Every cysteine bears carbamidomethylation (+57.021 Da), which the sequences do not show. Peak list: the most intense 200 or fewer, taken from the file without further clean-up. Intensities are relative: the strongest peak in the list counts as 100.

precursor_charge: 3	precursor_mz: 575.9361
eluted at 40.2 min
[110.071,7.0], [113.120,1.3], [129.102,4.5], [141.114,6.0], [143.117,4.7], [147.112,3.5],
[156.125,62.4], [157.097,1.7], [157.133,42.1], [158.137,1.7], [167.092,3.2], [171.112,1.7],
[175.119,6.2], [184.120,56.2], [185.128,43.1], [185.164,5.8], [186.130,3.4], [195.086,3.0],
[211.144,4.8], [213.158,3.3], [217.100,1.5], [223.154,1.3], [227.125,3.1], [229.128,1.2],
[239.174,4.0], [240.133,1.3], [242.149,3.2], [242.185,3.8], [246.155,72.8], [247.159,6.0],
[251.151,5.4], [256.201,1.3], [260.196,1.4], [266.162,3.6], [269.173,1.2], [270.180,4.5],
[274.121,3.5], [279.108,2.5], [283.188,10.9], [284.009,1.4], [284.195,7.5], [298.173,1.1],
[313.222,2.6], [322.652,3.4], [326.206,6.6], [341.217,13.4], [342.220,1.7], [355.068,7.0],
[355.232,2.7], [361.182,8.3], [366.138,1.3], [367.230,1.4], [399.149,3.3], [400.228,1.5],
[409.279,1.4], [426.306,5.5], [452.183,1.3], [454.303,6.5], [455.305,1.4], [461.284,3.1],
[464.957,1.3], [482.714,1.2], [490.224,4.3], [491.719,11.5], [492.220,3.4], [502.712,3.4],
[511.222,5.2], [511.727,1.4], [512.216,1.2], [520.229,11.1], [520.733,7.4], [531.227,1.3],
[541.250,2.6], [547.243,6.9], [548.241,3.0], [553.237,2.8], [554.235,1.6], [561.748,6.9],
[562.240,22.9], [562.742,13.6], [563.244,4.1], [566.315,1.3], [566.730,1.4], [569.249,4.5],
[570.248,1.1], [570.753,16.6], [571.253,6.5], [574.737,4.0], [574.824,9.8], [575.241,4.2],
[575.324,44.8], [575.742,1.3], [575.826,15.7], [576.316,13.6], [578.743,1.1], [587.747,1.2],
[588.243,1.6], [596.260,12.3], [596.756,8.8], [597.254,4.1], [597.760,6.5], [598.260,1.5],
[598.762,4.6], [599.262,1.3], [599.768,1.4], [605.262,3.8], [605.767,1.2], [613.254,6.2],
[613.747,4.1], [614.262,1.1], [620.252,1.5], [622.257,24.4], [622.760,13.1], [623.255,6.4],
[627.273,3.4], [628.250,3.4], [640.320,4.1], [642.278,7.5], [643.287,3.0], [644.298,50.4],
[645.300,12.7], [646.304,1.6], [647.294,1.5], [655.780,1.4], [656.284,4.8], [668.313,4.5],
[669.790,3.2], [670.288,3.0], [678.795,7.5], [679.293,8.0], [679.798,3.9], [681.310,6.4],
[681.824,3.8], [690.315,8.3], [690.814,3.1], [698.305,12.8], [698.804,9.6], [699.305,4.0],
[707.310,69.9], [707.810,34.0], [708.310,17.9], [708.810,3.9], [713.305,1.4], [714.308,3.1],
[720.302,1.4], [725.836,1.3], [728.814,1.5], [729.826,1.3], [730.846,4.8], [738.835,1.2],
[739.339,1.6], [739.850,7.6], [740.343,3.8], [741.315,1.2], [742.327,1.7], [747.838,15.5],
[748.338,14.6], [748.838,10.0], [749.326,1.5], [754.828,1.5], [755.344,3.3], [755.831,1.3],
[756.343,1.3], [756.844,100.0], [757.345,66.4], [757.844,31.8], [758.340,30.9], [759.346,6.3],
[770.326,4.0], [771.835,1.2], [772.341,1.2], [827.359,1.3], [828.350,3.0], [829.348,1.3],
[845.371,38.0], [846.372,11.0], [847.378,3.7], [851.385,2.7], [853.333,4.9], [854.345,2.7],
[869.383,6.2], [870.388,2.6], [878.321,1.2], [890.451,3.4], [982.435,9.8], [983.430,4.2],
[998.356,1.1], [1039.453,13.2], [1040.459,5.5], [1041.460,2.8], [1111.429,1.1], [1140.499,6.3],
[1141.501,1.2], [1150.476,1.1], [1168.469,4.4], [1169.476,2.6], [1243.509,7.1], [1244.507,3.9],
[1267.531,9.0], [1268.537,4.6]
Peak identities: 175.119 y1; 246.155 y2; 361.182 y3; 490.224 y4; 547.243 y5; 644.298 y6; 322.652 y6^2; 845.371 y8; 982.435 y9; 491.719 y9^2; 1039.453 y10; 520.229 y10^2; 1140.499 y11; 570.753 y11^2; 707.310 y13^2; 157.097 b1; 229.128 y2-17; 627.273 y6-17; 741.315 y7-17; 827.359 y8-18; 828.350 y8-17; 482.714 y9-18^2; 511.222 y10-18^2; 561.748 y11-18^2; 562.240 y11-17^2; 698.305 y13-18^2; 129.102 a1; 270.180 internal-VGI; 399.149 internal-PGED; 110.071 immonium H; 247.159 y2 iso1; 492.220 y9^2 iso1; 511.727 y10-18^2 iso1; 520.733 y10^2 iso1; 548.241 y5 iso1; 562.742 y11-17^2 iso1; 563.244 y11-17^2 iso2; 571.253 y11^2 iso1; 645.300 y6 iso1; 646.304 y6 iso2; 698.804 y13-18^2 iso1; 699.305 y13-18^2 iso2; 707.810 y13^2 iso1; 708.310 y13^2 iso2; 708.810 y13^2 iso3; 829.348 y8-17 iso1; 846.372 y8 iso1; 847.378 y8 iso2; 983.430 y9 iso1; 1040.459 y10 iso1; 1041.460 y10 iso2; 1141.501 y11 iso1
Call: [Carbamyl]-LVGICTGHSNPGEDAR
Confidence in the match: confident
Mods: carbamylation on the N-terminus; Molecular formula: C69H112N24O26S; Share of listed intensity explained: 35%; Protein's organism: Homo sapiens; Observed mass: 1724.786 Da; Order not shown by the fragments: V2-G3, I4-C5, S9-N10

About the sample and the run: Species: Homo sapiens. Precursor fragmentation: HCD.